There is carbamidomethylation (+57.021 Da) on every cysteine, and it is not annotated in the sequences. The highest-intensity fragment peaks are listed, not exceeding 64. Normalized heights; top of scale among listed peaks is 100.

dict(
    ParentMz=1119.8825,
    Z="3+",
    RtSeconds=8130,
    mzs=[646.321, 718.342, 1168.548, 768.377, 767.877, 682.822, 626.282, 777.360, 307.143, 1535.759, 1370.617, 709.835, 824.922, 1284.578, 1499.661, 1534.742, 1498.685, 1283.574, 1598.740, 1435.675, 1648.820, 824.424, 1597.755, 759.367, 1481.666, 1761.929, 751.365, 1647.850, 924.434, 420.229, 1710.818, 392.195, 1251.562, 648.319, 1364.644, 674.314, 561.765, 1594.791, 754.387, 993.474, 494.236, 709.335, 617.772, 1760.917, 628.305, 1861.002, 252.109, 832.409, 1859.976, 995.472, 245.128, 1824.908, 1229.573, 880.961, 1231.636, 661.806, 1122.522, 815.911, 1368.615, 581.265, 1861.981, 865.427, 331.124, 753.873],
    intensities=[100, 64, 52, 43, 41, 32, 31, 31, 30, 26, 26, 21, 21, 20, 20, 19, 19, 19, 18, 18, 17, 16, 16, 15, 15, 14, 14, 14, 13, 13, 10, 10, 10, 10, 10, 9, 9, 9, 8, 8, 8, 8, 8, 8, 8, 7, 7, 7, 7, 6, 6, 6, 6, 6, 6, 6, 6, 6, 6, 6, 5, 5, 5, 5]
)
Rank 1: NHELSGLNQEELAVLLVQSDPFFMPEICK [99%]
Formula: C149H233N37O47S2
Error: -4.9 ppm
Intensity explained: 85%
Cleavages seen: 22 of 28
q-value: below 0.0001
Taxon: Cricetulus griseus
Observed mass: 3356.626 Da
Matched peaks: [(245.128, "internal PF"), (252.109, "b2"), (307.143, "y2"), (331.124, "internal QSD"), (392.195, "internal PFF"), (420.229, "y3"), (494.236, "b4"), (561.765, "b10 2+"), (581.265, "b5"), (617.772, "b11-NH3 2+"), (626.282, "b11 2+"), (628.305, "y5-H2O"), (646.321, "y5"), (674.314, "b12-NH3 2+"), (682.822, "b12 2+"), (709.335, "b13-H2O 2+"), (709.835, "b13-NH3 2+"), (718.342, "b13 2+"), (751.365, "b7"), (767.877, "b14 2+"), (768.377, "b14 2+ iso1"), (777.360, "y6"), (815.911, "b15-NH3 2+"), (824.424, "b15 2+"), (824.922, "b15 2+ iso1"), (865.427, "b8"), (880.961, "b16 2+"), (924.434, "y7"), (993.474, "b9"), (1122.522, "b10"), (1168.548, "y9"), (1251.562, "b11"), (1283.574, "y10"), (1284.578, "y10 iso1"), (1364.644, "b12"), (1370.617, "y11"), (1435.675, "b13"), (1481.666, "y12-NH3"), (1498.685, "y12"), (1534.742, "b14"), (1535.759, "b14 iso1"), (1597.755, "y13"), (1647.850, "b15"), (1710.818, "y14"), (1760.917, "b16"), (1761.929, "b16 iso1"), (1859.976, "b17")]

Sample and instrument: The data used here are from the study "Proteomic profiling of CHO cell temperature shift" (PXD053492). Derived from Cricetulus griseus. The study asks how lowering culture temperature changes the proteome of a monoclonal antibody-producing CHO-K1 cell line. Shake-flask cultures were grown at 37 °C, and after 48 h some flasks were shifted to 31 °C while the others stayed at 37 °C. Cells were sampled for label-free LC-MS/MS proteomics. The sample: strain: CHO-K1 (monoclonal antibody producing); material: cells; medium: SFM-II; treatment: 37 °C (no shift). Proteolytic enzyme: trypsin. Precursors were fragmented using HCD; instrument: Orbitrap Eclipse.